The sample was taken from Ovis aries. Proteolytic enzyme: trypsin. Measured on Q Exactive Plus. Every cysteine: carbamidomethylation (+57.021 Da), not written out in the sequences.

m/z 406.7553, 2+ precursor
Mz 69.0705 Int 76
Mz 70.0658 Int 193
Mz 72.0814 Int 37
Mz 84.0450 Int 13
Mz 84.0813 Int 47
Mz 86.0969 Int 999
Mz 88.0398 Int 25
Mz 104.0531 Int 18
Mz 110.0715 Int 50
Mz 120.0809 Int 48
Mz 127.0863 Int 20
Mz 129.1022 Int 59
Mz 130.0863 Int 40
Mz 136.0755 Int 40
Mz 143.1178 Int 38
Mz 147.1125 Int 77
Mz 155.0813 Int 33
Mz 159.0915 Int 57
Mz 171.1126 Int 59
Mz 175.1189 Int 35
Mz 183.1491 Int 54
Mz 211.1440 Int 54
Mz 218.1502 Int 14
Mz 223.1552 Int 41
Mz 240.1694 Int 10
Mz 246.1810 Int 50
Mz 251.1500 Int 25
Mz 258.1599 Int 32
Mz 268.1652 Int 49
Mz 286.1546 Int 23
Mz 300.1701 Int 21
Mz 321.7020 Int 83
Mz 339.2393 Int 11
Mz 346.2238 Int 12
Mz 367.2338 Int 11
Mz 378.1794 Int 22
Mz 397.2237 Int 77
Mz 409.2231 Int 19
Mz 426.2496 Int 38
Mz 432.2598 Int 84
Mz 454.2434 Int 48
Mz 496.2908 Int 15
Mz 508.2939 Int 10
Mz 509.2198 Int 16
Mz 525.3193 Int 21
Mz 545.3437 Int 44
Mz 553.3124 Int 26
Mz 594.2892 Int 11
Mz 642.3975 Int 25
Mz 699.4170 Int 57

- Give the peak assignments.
  y1 at 147.1125 | y2 at 246.1810 | y3 at 432.2598 | y4 at 545.3437 | y5 at 642.3975 | y5++ at 321.7020 | y6 at 699.4170 | b2 at 171.1126 | b3 at 268.1652 | y1-H2O at 129.1022 | y1-NH3 at 130.0863 | a2 at 143.1178 | a3 at 240.1694 | int. GP-CO at 127.0863 | int. GP at 155.0813 | int. PL-CO at 183.1491 | int. PL at 211.1440 | int. WV-CO at 258.1599 | int. WV at 286.1546 | int. LW at 300.1701 | int. PLW at 397.2237 | int. GPLW at 454.2434 | int. PLWV at 496.2908 | Imm-P at 70.0658 | Imm-V at 72.0814 | Imm-K-NH3 at 84.0813 | Imm-L/I at 86.0969 | Imm-W at 159.0915

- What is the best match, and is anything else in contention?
  IGPLWVK
Reliability: very strong, 98%
Alternatives: none

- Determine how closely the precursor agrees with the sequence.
  The expected m/z is 406.7551, making the error +0.5 ppm.

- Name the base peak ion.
  m/z 86.0969 represents Imm-L/I, namely the immonium ion of leucine or isoleucine.